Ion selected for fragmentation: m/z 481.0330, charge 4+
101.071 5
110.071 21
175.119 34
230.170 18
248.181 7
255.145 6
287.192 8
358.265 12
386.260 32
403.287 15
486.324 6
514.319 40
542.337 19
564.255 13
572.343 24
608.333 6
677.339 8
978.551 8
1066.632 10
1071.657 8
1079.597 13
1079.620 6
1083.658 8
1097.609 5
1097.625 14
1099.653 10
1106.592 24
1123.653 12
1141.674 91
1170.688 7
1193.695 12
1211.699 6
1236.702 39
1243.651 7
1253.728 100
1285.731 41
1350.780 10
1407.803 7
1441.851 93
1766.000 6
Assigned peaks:
y1: 175.12
y8: 1083.66
y8^2: 542.34
y10: 1253.73
y11: 1350.78
y12: 1407.80
b1: 287.19
b2: 386.26
b3: 514.32
y8-NH3: 1066.63
y9-NH3: 1123.65
y10-NH3: 1236.70
a2: 358.27
a3: 486.32
imm. Q: 101.07
whole tag: 230.17
Rank 1: [TMT6plex]-GVQGPP[Oxidation]GPAGK[TMT6plex]P[Oxidation]GRR
Conf.: 70%

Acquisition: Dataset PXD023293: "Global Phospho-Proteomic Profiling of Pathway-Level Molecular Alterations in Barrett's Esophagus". organism=Homo sapiens. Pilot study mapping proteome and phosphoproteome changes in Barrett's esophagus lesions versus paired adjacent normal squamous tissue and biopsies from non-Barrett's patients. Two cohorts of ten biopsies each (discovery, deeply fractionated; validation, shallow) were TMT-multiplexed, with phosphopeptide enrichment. Experimental condition: material: esophageal biopsy; multiplexed: Barrett's esophagus, paired adjacent normal and non-Barrett's control biopsies. Protease for the digest: trypsin. What were the spectra measured on? Q Exactive HF-X. Peaks come from MaxQuant's processed lists, in which most multiply charged fragments are given as 1+.